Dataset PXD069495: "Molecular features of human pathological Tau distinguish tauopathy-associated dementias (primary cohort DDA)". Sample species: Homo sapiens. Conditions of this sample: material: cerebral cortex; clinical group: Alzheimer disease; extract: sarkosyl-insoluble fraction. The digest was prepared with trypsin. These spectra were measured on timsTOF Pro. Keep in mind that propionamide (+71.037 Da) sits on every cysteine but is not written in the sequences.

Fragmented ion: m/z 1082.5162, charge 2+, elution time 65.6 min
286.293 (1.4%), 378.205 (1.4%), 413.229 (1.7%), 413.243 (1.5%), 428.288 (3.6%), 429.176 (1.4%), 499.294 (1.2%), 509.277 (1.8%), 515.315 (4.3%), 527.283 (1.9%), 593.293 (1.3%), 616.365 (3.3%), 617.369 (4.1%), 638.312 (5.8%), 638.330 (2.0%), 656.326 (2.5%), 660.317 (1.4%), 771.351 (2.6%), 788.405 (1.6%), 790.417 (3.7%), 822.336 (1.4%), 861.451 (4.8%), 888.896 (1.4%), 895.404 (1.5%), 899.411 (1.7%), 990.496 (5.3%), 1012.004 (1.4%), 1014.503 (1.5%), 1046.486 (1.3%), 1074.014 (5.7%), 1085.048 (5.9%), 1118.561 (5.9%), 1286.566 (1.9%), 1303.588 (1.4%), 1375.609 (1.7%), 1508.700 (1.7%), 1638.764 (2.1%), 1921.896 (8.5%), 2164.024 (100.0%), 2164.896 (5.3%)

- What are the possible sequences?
  EIGINEDQFQEACTSPLAK
Est. probability: 99%
Also possible: -

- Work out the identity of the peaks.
  2164.02,p
1921.90,y17
1118.56,y10
638.31,b6-H2O
1074.01,p-NH3(2+)
990.50,y9
861.45,y8
515.32,y5
790.42,y7
428.29,y4
616.37,y6
771.35,b7
656.33,b6
1286.57,b11-NH3
527.28,b5
509.28,b5-H2O
1508.70,y13
899.41,b8
413.24,b4
1303.59,b11
1046.49,b9

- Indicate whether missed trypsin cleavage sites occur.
  Missed cleavages: none.

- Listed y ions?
  y4, y5, y6, y7, y8, y9, y10, y13 and y17.

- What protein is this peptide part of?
  Cilia- and flagella-associated protein 36 (CFAP36, Q96G28), residues 71 to 89.